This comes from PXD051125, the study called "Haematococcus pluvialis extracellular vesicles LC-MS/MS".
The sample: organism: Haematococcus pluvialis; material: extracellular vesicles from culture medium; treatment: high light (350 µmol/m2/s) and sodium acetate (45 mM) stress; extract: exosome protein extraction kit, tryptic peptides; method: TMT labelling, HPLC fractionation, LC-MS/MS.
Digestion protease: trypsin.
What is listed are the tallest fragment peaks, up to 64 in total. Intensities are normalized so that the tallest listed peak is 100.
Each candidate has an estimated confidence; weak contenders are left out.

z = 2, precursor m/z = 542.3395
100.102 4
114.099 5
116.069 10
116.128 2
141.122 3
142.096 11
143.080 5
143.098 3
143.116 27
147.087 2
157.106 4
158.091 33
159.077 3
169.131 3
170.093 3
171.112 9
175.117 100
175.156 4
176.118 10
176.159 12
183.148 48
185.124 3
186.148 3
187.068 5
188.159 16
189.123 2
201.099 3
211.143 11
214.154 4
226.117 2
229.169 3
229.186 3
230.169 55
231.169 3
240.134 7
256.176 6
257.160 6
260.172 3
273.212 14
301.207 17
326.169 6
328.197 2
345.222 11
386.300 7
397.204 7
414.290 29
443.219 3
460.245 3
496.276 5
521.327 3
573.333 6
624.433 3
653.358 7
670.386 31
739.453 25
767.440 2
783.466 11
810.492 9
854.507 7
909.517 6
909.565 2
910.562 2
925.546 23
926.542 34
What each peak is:
175.117,y(1)
345.222,y(3)
460.245,y(4)
573.333,y(5)
670.386,y(6)
783.466,y(7)
301.207,b(1)
414.290,b(2)
624.433,b(4)
739.453,b(5)
810.492,b(6)
909.565,b(7)
157.106,y(1)-H2O
158.091,y(1)-NH3
256.176,y(2)-H2O
257.160,y(2)-NH3
328.197,y(3)-NH3
443.219,y(4)-NH3
653.358,y(6)-NH3
273.212,a(1)
386.300,a(2)
143.116,AV-CO internal
171.112,AV internal
183.148,IP-CO internal
211.143,IP internal
326.169,PID internal
397.204,PIDA internal
496.276,PIDAV internal
230.169,cleaved tag
910.562,b(7) 13C
Leading candidate: (tmt)-AIPIDAVR
Probability correct: 99%
Could also be: none close
Molecular formula: C46[13C]4H87N12[15N]O13 | Calculated mass: 1082.6651 Da | Precursor error: -0.6 ppm | Matched intensity: 70% | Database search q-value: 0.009 | Neutral mass: 1082.664 Da | Termini: one end was not made by the enzyme | Order not fixed by the main ion series: none